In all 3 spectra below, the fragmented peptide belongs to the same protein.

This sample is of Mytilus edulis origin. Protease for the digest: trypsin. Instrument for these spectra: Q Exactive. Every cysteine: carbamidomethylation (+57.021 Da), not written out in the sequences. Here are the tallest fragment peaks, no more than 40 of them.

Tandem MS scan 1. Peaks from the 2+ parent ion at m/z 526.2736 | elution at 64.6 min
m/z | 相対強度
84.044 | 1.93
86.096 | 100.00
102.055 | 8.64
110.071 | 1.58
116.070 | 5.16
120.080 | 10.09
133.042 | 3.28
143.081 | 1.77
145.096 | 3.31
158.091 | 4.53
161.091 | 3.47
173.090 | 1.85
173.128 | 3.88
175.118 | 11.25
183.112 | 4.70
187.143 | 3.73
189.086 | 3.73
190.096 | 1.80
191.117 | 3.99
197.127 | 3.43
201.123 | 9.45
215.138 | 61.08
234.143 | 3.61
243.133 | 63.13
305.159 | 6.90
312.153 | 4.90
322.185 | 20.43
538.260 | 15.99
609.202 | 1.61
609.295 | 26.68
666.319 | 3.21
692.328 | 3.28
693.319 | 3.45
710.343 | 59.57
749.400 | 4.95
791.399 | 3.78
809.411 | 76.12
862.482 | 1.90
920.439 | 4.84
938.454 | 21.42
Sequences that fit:
1) IEVTASEFR: 0.99
Ions assigned: y1 (175.118), y2 (322.185), y4 (538.260), y5 (609.295), y6 (710.343), y7 (809.411), y8 (938.454), b2 (243.133), y1-NH3 (158.091), y2-NH3 (305.159), y6-H2O (692.328), y6-NH3 (693.319), y7-H2O (791.399), y8-H2O (920.439), a2 (215.138), int TA-CO (145.096), int TA (173.090), int VT-CO (173.128), int VT-H2O (183.112), int VT (201.123), imm. E-H2O (84.044), imm. L/I (86.096), imm. E (102.055), imm. F (120.080)

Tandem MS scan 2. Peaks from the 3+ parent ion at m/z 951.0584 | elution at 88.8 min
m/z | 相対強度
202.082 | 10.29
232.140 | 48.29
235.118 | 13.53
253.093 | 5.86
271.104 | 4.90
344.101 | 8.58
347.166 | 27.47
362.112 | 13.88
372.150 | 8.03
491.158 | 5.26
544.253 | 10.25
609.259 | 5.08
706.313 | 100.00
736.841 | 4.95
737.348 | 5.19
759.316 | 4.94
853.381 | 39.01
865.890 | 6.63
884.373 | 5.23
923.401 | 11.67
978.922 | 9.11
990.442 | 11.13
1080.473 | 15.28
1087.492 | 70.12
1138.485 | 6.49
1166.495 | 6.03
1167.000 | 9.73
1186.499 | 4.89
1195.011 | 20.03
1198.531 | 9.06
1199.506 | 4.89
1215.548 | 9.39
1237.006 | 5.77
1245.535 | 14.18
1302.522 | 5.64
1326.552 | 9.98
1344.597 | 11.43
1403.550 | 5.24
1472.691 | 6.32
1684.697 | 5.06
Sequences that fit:
1) NSCTGGDWQDEEKEQPHFPFDDGR: 0.99
Ions assigned: y2 (232.140), y3 (347.166), y5 (609.259), y6 (706.313), y7 (853.381), y8 (990.442), y9 (1087.492), y9^2 (544.253), y10 (1215.548), y11 (1344.597), y12 (1472.691), y12^2 (736.841), y14^2 (865.890), y15^2 (923.401), y17^2 (1080.473), y19^2 (1166.495), y20^2 (1195.011), y21^2 (1245.535), b2 (202.082), b3 (362.112), y10-NH3 (1198.531), y16-NH3^2 (978.922), y21-NH3^2 (1237.006), b3-H2O (344.101), int PH (235.118), y12^2 iso1 (737.348), y19^2 iso1 (1167.000)

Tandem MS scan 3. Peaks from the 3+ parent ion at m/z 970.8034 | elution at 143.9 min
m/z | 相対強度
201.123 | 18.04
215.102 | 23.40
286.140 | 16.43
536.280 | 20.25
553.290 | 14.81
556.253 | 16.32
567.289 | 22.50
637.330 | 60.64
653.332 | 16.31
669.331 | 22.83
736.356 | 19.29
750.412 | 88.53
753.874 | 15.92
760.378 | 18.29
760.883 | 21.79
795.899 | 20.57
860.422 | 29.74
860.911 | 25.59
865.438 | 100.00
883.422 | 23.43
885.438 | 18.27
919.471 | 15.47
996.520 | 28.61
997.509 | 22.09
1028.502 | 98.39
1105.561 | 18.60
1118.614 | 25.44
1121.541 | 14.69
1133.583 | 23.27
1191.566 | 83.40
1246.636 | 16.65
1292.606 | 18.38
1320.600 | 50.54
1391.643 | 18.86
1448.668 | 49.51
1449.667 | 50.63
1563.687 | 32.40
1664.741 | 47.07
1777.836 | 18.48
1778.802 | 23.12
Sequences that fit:
1) VDLGDVHFLHLTDGAEYYDITFVDR: 0.99
Ions assigned: y4 (536.280), y5 (637.330), y6 (750.412), y7 (865.438), y8 (1028.502), y9 (1191.566), y10 (1320.600), y11 (1391.643), y12 (1448.668), y13 (1563.687), y14 (1664.741), y15 (1777.836), b2 (215.102), b7 (736.356), b8 (883.422), b9 (996.520), b10 (1133.583), b10^2 (567.289), b14^2 (760.378), b15^2 (795.899), b16^2 (860.422), int DLG (286.140), b14^2 iso1 (760.883), y12 iso1 (1449.667)

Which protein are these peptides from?
Galectin domain-containing protein (MEDL_66897, A0A8S3VNS3).

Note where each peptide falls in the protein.
NSCTGGDWQDEEKEQPHFPFDDGR (102-125), IEVTASEFR (131-139), VDLGDVHFLHLTDGAEYYDITFVDR (154-178).

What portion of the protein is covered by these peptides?
Coverage 10% (58/588 residues).